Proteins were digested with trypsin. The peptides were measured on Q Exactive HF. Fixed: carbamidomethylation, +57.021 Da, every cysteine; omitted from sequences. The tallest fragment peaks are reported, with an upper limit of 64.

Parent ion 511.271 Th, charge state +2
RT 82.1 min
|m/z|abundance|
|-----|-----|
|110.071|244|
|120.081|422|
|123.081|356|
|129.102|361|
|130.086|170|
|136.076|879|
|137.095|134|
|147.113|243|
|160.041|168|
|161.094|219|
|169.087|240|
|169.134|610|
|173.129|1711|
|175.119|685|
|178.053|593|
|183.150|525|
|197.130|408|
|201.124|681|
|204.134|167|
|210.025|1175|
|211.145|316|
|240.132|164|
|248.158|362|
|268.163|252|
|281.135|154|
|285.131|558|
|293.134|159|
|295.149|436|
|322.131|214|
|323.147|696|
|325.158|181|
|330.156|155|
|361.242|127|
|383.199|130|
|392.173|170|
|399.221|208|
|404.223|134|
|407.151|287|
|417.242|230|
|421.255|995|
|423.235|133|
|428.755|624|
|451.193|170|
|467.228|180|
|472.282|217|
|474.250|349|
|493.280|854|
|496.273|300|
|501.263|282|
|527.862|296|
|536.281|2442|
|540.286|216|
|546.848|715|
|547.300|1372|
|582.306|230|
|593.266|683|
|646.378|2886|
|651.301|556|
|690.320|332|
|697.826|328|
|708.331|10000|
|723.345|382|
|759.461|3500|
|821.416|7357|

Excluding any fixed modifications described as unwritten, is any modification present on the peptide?
No.

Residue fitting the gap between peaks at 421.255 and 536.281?
Delta = 115.026; match: aspartate (D) (residue mass 115.027).

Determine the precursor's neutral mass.
Evaluating 2 × (m/z − 1.00728) gives 1020.527 Da.

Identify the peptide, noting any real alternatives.
SLIGDDFVR
Est. probability: 0.99
Competing matches: none close

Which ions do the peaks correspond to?
175.119 is y1 | 421.255 is y3 | 536.281 is y4 | 651.301 is y5 | 708.331 is y6 | 821.416 is y7 | 201.124 is b2 | 404.223 is y3-NH3 | 690.320 is y6-H2O | 173.129 is a2 | 399.221 is internal LIGD | 120.081 is imm F

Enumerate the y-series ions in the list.
y1, y3, y4, y5, y6 and y7.

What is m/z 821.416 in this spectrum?
m/z 821.416: y7, the last 7 residues (IGDDFVR), charge 1+.